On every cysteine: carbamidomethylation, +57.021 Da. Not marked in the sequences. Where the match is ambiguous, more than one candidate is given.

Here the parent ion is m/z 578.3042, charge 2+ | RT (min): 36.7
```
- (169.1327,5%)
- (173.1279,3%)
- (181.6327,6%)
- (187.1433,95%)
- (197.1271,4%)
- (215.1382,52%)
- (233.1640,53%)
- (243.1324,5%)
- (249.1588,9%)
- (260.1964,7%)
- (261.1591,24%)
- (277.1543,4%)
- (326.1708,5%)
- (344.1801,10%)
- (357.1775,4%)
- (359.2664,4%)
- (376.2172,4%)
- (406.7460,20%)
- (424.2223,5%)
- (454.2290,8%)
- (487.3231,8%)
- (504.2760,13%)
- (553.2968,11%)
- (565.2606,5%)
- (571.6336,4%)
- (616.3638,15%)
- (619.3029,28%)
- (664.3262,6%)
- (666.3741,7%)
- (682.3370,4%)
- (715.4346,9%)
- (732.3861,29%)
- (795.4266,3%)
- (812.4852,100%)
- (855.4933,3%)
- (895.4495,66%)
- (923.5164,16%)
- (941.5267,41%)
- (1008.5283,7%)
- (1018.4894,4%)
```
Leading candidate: FLYLDGASAAK
Match confidence: very strong, 99%
Theoretical neutral mass: 1154.5972 Da; Precursor error: -2.9 ppm; Bonds covered: 6 of 10; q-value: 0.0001
Peak assignments: 376.2172 -> y4; 504.2760 -> y6; 619.3029 -> y7; 732.3861 -> y8; 895.4495 -> y9; 1008.5283 -> y10; 261.1591 -> b2; 424.2223 -> b3; 233.1640 -> a2; 357.1775 -> internal-LDGA

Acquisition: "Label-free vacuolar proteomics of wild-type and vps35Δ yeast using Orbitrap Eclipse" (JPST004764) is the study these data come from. Sampled organism(s): Saccharomyces cerevisiae. The sample: strain: BY4741; material: isolated vacuoles; genotype: vps35 deletion; time: stationary phase. The digestion used trypsin. The mass spectrometer used was Orbitrap Eclipse, with HCD as the fragmentation method.